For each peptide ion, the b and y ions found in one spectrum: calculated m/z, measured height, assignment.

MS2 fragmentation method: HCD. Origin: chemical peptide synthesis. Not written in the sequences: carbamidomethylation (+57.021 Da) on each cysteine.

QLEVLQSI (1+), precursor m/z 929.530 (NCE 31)
132.102	12	y1
242.150	85	b2
371.193	100	b3
470.261	73	b4
583.345	24	b5
798.436	15	b7

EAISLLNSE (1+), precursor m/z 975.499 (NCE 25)
201.087	7	b2
235.092	4	y2
314.171	17	b3
349.135	17	y3
401.203	33	b4
462.219	26	y4
514.287	100	b5
575.304	22	y5
627.371	63	b6
662.336	27	y6
741.414	24	b7
775.420	14	y7
828.446	28	b8

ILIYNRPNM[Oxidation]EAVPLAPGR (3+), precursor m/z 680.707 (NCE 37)
175.119	12	y1
227.175	65	b2
305.687	14	y6 2+
329.193	23	y3
340.259	4	b3
400.230	23	y4
513.314	14	y5
610.367	100	y6
709.436	9	y7
712.377	1	y13 2+
769.399	4	y14 2+
773.467	2	b6
780.473	8	y8
850.930	15	y15 2+
907.473	16	y16 2+
909.515	3	y9
933.501	2	b17 2+
964.015	3	y17 2+
1260.641	1	b10
1267.646	3	y12
1331.678	2	b11
1430.746	1	b12

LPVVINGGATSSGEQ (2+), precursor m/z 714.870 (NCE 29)
147.076	100	y1
211.144	5	b2
276.119	5	y2
310.213	9	b3
333.140	10	y3
409.281	19	b4
420.173	6	y4
507.205	7	y5
522.365	9	b5
636.408	6	b6
750.451	5	b8
821.488	9	b9
922.536	7	b10
1153.621	6	b13
1282.664	13	b14

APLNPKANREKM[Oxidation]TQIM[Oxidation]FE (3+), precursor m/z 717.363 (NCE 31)
148.060	32	y1
169.097	35	b2
282.181	14	b3
295.129	100	y2
396.224	37	b4
442.164	23	y3
481.780	2	b9 2+
546.301	2	b10 2+
555.248	2	y4
683.867	2	b12 2+
734.390	3	b13 2+
798.420	20	b14 2+
806.452	2	b8
854.962	23	b15 2+
877.932	16	y14 2+
928.479	25	b16 2+
934.953	7	y15 2+
991.495	5	y16 2+
1002.014	2	b17 2+

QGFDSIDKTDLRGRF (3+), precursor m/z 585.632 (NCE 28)
166.086	6	y1
186.087	6	b2
324.701	100	y5 2+
333.156	4	b3
379.209	2	y3
432.738	2	y7 2+
496.785	30	y8 2+
554.299	23	y9 2+
610.841	17	y10 2+
648.394	2	y5
654.357	37	y11 2+
711.870	33	y12 2+
785.405	26	y13 2+
813.915	23	y14 2+
1107.495	2	b10

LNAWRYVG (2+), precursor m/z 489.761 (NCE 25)
175.108	5	y2
228.134	52	b2
299.171	13	b3
402.711	9	b6 2+
452.245	5	b7 2+
494.272	20	y4
641.352	6	b5
680.352	50	y5
751.389	100	y6
804.415	15	b6
865.432	52	y7

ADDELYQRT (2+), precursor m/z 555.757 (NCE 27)
120.066	58	y1
187.071	21	b2
276.167	15	y2
302.098	24	b3
404.225	29	y3
431.141	25	b4
462.725	2	y7 2+
544.225	12	b5
567.289	100	y4
680.373	54	y5
707.288	3	b6
809.415	20	y6
924.442	34	y7
1039.469	7	y8

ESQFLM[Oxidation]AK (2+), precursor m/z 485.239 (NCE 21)
147.113	10	y1
217.082	10	b2
218.150	34	y2
345.140	4	b3
365.185	77	y3
377.202	25	y6 2+
420.718	9	y7 2+
478.269	93	y4
492.209	3	b4
625.338	100	y5
753.396	21	y6
840.428	5	y7